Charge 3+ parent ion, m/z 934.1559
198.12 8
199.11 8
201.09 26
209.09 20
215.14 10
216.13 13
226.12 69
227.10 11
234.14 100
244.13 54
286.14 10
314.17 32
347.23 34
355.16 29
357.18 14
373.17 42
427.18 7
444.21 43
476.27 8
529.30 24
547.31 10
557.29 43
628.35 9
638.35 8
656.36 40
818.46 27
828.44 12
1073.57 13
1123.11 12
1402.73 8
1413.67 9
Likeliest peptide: DKEALVTAVDGALDELRADGTLAEISK
Confidence in the match: 90%
Modifications: none | Elemental formula: C119H202N32O45 | Explained intensity: 90% | Cleavages seen: 11 of 26 | Order taken from the database: D1-K2, T7-A8, V9-D19, G20-L22, S26-K27
Peak identities: 234.14 [y2 +SK] | 347.23 [y3 +I] | 476.27 [y4 +E] | 547.31 [y5 +A] | 818.46 [y8 +GTL] | 244.13 [b2 +DK] | 373.17 [b3 +E] | 444.21 [b4 +A] | 557.29 [b5 +L] | 656.36 [b6 +V] | 828.44 [b8 +TA] | 529.30 [y5-18] | 628.35 [y12-18^2] | 226.12 [b2-18] | 227.10 [b2-17] | 355.16 [b3-18] | 427.18 [b4-17] | 638.35 [b6-18] | 216.13 [a2] | 201.09 [internal-EA] | 215.14 [internal-TL] | 286.14 [internal-AVD] | 314.17 [internal-EAL] | 357.18 [internal-DGAL]

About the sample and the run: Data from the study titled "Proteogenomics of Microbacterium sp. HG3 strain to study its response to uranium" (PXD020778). The sample comes from Microbacterium sp. Conditions of this sample: strain: HG3. The peptides come from proteins digested with trypsin. Recorded on Q Exactive HF.